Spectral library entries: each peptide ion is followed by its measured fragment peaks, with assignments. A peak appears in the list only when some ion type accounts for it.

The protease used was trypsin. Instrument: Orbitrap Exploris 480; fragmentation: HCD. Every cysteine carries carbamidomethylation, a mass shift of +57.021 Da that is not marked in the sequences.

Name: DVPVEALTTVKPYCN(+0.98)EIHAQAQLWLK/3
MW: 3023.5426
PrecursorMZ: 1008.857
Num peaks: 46
129.103 573 y1-H2O
130.087 131 y1-NH3
147.114 308 y1
159.093 353 Imm-W
169.135 906 VP-CO internal
187.109 999 a2
197.130 669 VP internal
215.104 213 b2
228.172 114 VK internal
260.198 302 y2
284.162 112 a3
312.157 323 b3
326.173 848 PVE internal
397.210 849 PVEA internal
446.278 288 y3
510.295 281 PVEAL internal
540.270 101 b5
547.812 310 y9++
559.363 137 y4
604.355 141 y10++
611.306 148 b6
668.877 99 y11++
687.423 100 y5
724.393 101 b7
758.460 171 y6
886.519 199 y7
927.462 137 y15-H2O++
936.464 574 y15++
937.490 775 y24+++
957.559 414 y8
1000.513 427 y16++
1050.046 146 y17++
1094.617 299 y9
1100.572 228 y18++
1151.095 451 y19++
1243.157 230 y21++
1243.659 383 y21++ iso1
1299.173 116 y22-NH3++
1307.679 319 y22++
1336.745 304 y11
1357.213 98 y23++
1357.716 188 y23++ iso1
1405.745 191 y24++
1451.773 180 y12
1871.925 621 y15
2000.016 96 y16
Est. probability: 99%

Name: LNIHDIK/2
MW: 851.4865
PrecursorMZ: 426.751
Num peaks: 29
129.103 834 y1-H2O
130.087 491 y1-NH3
147.114 930 y1
200.140 275 a2
201.125 95 DI-CO internal
211.109 302 b2-NH3
228.136 885 b2
229.120 64 DI internal
242.188 86 y2-H2O
251.152 224 IH internal
253.095 987 HD internal
260.199 999 y2
365.196 116 NIH internal
366.179 770 IHD internal
370.211 72 y6++
375.226 341 y3
450.286 71 a4
478.280 80 b4
479.267 109 IHDI internal
480.224 609 NIHD internal
494.277 135 y4-H2O
512.286 839 y4
565.312 74 a5
576.281 159 b5-NH3
593.308 686 b5
625.373 531 y5
706.394 49 b6
722.393 149 y6-NH3
739.417 782 y6
Est. probability: 99%

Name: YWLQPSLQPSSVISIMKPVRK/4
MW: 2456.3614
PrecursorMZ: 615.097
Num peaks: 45
129.103 113 y1-H2O
136.077 229 Imm-Y
157.098 142 PS-CO internal
159.093 55 Imm-W
167.083 172 PS-H2O internal
173.130 54 SL-CO internal
185.093 160 PS internal
201.124 49 SL internal
242.152 162 LQ internal
254.115 134 PSS-H2O internal
272.126 113 PSS internal
280.167 67 PSL-H2O internal
298.178 56 PSL internal
322.157 218 a2
350.152 630 b2
371.195 190 PSSV internal
426.237 208 LQPS internal
428.231 60 WLQ internal
463.237 187 b3
479.800 78 y8++
481.294 183 y13+++
484.281 68 PSSVI internal
499.338 387 y4
536.342 115 y9++
585.877 59 y10++
591.296 303 b4
627.435 190 y5
629.393 170 y11++
672.911 192 y12++
712.431 83 y13-H2O++
712.927 88 y13-NH3++
721.437 999 y13++
757.372 158 b6-H2O
758.478 339 y6
775.383 115 b6
776.463 106 y14-H2O++
776.957 268 y14-NH3++
871.557 136 y7
888.466 80 b7
958.593 551 y8
1071.678 309 y9
1170.750 49 y10
1257.782 50 y11
1344.818 77 y12
1441.868 70 y13
Est. probability: 99%

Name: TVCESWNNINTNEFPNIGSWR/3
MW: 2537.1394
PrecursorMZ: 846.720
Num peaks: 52
120.082 136 Imm-F
133.044 129 Imm-C(cam)
159.093 30 Imm-W
173.130 398 a2
175.120 57 y1
188.105 28 NT-CO internal
198.089 22 NT-H2O internal
200.141 20 NI-CO internal
201.125 133 b2
212.104 85 PN internal
216.099 110 NT internal
228.136 26 NI internal
229.095 34 NN internal
244.095 47 NE internal
262.088 30 CE-CO internal
274.121 25 SW internal
290.082 89 CE internal
342.180 25 NNI internal
345.141 43 TNE internal
359.105 38 CES-H2O internal
361.157 39 b3
361.200 29 y2
377.115 70 CES internal
406.710 19 y7-NH3++
415.222 124 y7++
448.234 39 y3
459.186 45 NTNE internal
488.758 27 y8++
490.201 30 b4
502.209 28 SWNN internal
505.255 237 y4
559.222 29 b5-H2O
577.235 29 b5
618.339 85 y5
715.356 27 y6-NH3
732.384 113 y6
745.303 21 b6-H2O
812.414 39 y7-NH3
829.437 999 y7
859.349 22 b7-H2O
877.358 24 b7
974.380 37 b8-NH3
976.507 309 y8
991.401 52 b8
1087.538 27 y9-H2O
1104.490 39 b9
1105.557 97 y9
1219.594 105 y10
1320.643 78 y11
1416.676 35 y12-H2O
1417.665 93 y12-NH3
1434.686 121 y12
Est. probability: 99%